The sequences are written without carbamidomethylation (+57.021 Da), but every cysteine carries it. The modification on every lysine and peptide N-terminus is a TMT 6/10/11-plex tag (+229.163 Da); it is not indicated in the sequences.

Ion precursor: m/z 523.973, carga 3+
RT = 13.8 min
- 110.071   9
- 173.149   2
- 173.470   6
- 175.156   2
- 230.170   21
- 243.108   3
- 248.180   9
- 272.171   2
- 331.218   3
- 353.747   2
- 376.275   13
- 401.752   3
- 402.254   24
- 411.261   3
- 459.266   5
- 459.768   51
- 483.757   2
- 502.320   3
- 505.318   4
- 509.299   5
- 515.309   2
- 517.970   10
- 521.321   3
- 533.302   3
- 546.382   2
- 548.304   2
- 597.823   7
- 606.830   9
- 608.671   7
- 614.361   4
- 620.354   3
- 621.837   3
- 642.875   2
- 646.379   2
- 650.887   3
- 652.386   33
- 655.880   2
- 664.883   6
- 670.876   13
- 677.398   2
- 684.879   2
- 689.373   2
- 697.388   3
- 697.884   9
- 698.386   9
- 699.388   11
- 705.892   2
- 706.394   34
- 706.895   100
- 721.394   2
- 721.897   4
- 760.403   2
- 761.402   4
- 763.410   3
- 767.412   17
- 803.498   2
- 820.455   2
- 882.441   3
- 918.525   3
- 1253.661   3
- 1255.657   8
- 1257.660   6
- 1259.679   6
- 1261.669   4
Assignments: 459.768 (b4^2) | 652.386 (y3) | 402.254 (b3^2) | 230.170 (whole tag) | 767.412 (y4) | 376.275 (y1) | 517.970 (prec-H2O^3) | 597.823 (b6^2) | 505.318 (y2) | 620.354 (y6^2) | 882.441 (y5) | 918.525 (b4) | 331.218 (b1) | 533.302 (b5^2) | 803.498 (b3)
Top candidate: TKDDFEK, confident, 99%
Modified residues: only the fixed ones
Molecular formula: C62[13C]12H119N12[15N]3O21
Calculated monoisotopic mass: 1568.9019 Da
Explained intensity: 37%
Backbone bonds with an ion: 6 of 6
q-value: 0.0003
Protein match: Long-chain-alcohol oxidase (CTHT_0018560, G0S2U9)
Taxon: Chaetomium thermophilum
Order not fixed by the main ion series: none

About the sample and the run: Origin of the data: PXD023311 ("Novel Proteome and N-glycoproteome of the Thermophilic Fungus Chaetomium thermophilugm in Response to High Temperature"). organism=Thermochaetoides thermophila. Sample conditions: strain: CGMCC 3.17990; material: mycelium; medium: CCM medium; time: 3 days growth; temperature: 30, 50 and 55 °C mixed in one TMT set; fraction: 13. Digestion of the proteins employed trypsin. Acquisition: HCD on Q Exactive Plus.